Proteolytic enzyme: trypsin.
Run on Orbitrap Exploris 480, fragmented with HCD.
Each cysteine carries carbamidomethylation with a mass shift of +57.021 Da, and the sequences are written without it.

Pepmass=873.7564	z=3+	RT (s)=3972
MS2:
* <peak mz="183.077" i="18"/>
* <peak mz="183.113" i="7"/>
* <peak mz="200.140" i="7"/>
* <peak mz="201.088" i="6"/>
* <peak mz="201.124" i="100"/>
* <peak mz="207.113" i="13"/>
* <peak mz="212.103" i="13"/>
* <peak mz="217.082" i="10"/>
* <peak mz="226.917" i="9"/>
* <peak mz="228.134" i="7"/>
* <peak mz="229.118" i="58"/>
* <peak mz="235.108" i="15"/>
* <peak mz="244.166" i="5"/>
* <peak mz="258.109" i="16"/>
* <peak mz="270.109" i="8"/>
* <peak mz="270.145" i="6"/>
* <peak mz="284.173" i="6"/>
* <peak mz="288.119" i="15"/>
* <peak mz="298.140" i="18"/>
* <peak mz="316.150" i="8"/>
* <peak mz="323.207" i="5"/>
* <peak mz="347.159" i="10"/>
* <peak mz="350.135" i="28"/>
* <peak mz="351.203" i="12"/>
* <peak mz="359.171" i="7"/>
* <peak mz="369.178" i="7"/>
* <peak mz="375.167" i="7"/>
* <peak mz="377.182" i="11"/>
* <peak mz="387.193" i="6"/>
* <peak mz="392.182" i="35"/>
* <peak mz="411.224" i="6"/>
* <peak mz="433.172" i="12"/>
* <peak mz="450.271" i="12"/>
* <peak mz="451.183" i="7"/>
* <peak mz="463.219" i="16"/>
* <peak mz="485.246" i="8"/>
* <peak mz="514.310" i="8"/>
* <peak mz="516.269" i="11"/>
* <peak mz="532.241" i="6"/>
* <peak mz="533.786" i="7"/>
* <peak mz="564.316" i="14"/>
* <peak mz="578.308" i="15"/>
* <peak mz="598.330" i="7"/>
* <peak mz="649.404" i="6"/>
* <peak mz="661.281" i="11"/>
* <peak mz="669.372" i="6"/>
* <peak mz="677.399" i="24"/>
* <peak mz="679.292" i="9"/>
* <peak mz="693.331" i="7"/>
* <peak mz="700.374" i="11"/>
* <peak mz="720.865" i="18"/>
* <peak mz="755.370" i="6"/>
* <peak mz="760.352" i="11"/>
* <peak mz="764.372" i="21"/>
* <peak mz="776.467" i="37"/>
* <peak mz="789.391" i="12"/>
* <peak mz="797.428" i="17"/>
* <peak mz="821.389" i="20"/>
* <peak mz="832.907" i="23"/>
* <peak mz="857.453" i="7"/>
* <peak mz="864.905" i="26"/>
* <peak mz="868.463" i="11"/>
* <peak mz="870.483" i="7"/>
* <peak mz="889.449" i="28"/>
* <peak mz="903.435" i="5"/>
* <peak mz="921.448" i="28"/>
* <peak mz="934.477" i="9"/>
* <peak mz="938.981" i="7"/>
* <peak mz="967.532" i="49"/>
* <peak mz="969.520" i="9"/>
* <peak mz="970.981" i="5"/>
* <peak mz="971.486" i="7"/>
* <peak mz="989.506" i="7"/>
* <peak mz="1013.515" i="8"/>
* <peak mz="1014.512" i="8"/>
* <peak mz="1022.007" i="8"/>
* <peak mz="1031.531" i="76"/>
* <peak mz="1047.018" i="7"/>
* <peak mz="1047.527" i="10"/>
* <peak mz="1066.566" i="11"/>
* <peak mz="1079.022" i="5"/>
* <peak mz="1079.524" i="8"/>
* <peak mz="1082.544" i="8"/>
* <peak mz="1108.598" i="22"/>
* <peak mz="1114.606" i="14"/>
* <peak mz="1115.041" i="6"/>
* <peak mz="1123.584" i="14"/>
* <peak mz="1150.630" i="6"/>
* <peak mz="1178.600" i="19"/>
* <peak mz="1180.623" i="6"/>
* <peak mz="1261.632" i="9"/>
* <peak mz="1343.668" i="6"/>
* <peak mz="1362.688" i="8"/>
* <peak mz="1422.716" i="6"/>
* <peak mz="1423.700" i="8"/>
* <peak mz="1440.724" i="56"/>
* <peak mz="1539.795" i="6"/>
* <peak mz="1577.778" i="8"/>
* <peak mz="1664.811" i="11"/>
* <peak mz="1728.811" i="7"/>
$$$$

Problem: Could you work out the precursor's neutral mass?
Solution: In daltons, 2618.247, from (m/z − 1.00728) × 3.

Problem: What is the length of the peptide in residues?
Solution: A total of 24 residues.

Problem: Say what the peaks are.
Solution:
mz,ion
578.308,y4
693.331,y5 +D
764.372,y6 +A
934.477,y8 +GI
1031.531,y9 +P
516.269,y9²⁺
821.389,y15²⁺
1728.811,y16 +S
864.905,y16²⁺
921.448,y17²⁺ +L
970.981,y18²⁺ +V
1079.022,y20²⁺ +N[Deamidated]T
229.118,b2 +DL
392.182,b3 +Y
463.219,b4 +A
679.292,b6 +N[Deamidated]T
514.310,y4-CH4SO
700.374,y6-CH4SO
870.483,y8-CH4SO
967.532,y9-CH4SO
1013.515,y9-H2O
1014.512,y9-NH3
1261.632,y11-CH4SO
1362.688,y12-CH4SO
755.370,y13-H2O²⁺
1577.778,y15-CH4SO
789.391,y15-CH4SO²⁺
1664.811,y16-CH4SO
832.907,y16-CH4SO²⁺
889.449,y17-CH4SO²⁺
938.981,y18-CH4SO²⁺
1047.018,y20-CH4SO²⁺
661.281,b6-H2O
760.352,b7-H2O
201.124,a2
270.109,AN[Deamidated]T-H2O internal
288.119,AN[Deamidated]T internal
298.140,N[Deamidated]TV-H2O internal
316.150,N[Deamidated]TV internal
350.135,YAN[Deamidated] internal
451.183,YAN[Deamidated]T internal
971.486,y18²⁺ M+1
1047.527,y20-CH4SO²⁺ M+1
1079.524,y20²⁺ M+1

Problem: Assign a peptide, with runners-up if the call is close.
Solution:
1. DLYAN[Deamidated]TVLSGGTTMYPGIADRM[Oxidation]QK (90%)

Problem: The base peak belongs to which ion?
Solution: At m/z 201.124: a2, corresponding to the first 2 residues (DL), charge 1+, minus CO.

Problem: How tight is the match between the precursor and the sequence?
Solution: A theoretical m/z of 873.7525 puts the error at +4.5 ppm.

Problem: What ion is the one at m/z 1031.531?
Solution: m/z 1031.531, ion y9, the last 9 residues (PGIADRMQK), charge 1+.

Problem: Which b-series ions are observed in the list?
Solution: b2, b3, b4 and b6.